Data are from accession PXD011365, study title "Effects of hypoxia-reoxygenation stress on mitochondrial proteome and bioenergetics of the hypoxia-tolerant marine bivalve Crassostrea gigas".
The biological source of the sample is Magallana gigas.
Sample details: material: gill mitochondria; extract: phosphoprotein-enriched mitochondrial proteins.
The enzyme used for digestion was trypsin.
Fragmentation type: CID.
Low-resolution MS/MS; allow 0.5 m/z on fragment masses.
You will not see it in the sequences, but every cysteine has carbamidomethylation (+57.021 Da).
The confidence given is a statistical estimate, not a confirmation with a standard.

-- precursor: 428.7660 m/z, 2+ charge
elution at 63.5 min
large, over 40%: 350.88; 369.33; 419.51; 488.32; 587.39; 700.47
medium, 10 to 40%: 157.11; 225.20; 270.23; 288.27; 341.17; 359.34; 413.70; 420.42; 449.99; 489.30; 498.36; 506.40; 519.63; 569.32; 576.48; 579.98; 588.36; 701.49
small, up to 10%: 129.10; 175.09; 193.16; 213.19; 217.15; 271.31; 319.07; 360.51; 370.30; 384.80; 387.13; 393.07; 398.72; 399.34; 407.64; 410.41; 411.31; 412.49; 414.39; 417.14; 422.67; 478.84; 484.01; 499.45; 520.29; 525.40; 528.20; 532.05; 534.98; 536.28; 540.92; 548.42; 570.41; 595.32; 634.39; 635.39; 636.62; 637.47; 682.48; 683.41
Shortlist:
* GVLVEALR (confidence 0.99)
Chemical formula: C38H69N11O11 | Backbone bonds with an ion: 6 of 7 | Precursor neutral mass: 855.517 Da
Fragment matches:
129.10,a2+
157.11,b2+
175.09,y1+
270.23,b3+
288.27,y2+
350.88,y6++
359.34,y3+
360.51,y3+ isotope
369.33,b4+
370.30,b4+ isotope
419.51,p-H2O++
488.32,y4+
489.30,y4+ isotope
498.36,b5+
499.45,b5+ isotope
569.32,b6+
587.39,y5+
588.36,y5+ isotope
682.48,b7+
700.47,y6+
701.49,y6+ isotope